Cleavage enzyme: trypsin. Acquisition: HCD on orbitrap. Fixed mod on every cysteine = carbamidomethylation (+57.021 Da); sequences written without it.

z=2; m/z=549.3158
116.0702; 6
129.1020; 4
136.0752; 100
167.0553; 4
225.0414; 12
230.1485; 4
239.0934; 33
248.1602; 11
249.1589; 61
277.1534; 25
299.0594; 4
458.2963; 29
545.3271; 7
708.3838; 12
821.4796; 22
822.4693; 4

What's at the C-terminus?
Residue: lysine (K).

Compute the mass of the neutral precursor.
(m/z − 1.00728) × 2 = 1096.617 Da.

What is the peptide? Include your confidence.
YLLYSPLTK [high, 99%]

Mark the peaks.
y1-H2O (129.1020) | Y immonium (136.0752) | y2-H2O (230.1485) | y2 (248.1602) | a2 (249.1589) | b2 (277.1534) | y4 (458.2963) | y5 (545.3271) | y6 (708.3838) | y7 (821.4796)

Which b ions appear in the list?
b2.